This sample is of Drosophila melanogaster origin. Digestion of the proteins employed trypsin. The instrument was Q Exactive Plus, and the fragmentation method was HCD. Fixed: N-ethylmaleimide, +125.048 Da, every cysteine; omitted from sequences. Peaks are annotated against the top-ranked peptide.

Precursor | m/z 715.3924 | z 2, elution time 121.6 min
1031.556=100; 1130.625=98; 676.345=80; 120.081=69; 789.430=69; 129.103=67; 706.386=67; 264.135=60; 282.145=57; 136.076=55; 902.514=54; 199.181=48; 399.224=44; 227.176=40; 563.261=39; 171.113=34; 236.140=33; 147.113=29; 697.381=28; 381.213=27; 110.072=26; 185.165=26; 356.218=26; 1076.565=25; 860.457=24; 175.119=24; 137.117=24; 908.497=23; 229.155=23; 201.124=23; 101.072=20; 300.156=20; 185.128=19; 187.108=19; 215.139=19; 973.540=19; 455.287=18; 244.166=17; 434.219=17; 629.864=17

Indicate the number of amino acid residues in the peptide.
Number of residues: 11.

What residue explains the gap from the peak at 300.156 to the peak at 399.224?
With a residue mass of 99.068, valine (V) matches the gap of 99.068.

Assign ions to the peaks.
175.119 = y1+, 434.219 = y3+, 563.261 = y4+, 676.345 = y5+, 789.430 = y6+, 902.514 = y7+, 1031.556 = y8+, 1130.625 = y9+, 629.864 = y10++, 300.156 = b2+, 399.224 = b3+, 282.145 = b2-H2O+, 381.213 = b3-H2O+, 706.386 = p-H2O++, 199.181 = int. LI-CO, 227.176 = int. LI, 356.218 = int. ELI, 455.287 = int. VELI, 101.072 = imm(Q)

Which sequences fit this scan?
[+42.0106]-EKVELILEQMR - 0.85

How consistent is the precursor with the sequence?
Using the theoretical m/z of 715.3896, one obtains an error of +3.9 ppm.

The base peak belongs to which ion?
That peak, m/z 1031.556, is y8+: the last 8 residues (ELILEQMR), charge 1+.